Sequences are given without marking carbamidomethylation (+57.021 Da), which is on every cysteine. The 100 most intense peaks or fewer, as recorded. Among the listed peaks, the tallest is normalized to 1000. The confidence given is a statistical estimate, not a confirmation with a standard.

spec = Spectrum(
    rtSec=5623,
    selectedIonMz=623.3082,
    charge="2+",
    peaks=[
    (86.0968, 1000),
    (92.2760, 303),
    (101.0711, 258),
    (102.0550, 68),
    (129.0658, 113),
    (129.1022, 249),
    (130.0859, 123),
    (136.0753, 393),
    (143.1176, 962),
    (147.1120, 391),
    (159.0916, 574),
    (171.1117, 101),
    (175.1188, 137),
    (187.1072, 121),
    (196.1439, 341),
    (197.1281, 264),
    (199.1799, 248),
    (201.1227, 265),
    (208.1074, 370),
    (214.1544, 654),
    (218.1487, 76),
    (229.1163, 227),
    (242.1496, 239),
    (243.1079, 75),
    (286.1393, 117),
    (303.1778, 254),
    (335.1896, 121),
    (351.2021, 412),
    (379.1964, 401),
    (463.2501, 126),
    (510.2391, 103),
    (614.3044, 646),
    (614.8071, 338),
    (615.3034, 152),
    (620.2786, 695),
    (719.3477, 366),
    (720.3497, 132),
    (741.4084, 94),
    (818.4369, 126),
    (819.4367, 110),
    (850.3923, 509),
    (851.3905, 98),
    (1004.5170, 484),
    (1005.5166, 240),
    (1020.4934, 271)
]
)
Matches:
1. QPGIMVGMEQR 99%
Modifications: none
Formula: C51H88N16O16S2
Monoisotopic mass: 1244.6006 Da
Error: +1.0 ppm
Explained intensity: 51%
Backbone bonds with an ion: 6 of 10
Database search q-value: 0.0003
Measured neutral mass: 1244.602 Da
Ions assigned: 86.0968 imm L/I, 101.0711 a1, 102.0550 imm E, 143.1176 internal-GI-CO, 171.1117 internal-GI, 175.1188 y1, 208.1074 b2-H2O, 303.1778 y2, 379.1964 b4-NH3, 510.2391 b5-NH3, 614.3044 precursor-H2O 2+, 614.8071 precursor-H2O 2+ iso1, 615.3034 precursor-H2O 2+ iso2, 620.2786 y5, 719.3477 y6, 720.3497 y6 iso1, 850.3923 y7, 851.3905 y7 iso1, 1020.4934 y9
Apparently also in the isolation window: QIWNQIQSTK (2+), giving 147.1120 y1, 242.1496 b2, 335.1896 y3, 463.2501 y4, 818.4369 y7, 1004.5170 y8

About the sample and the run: Conditions of this sample: organism: Thalassiosira pseudonana; strain: CCMP1335; material: whole cells; treatment: zinc added (no cobalt); time: log phase; medium: EDTA-buffered trace metal seawater medium. For digestion, trypsin was used. Instrument of acquisition: Q Exactive.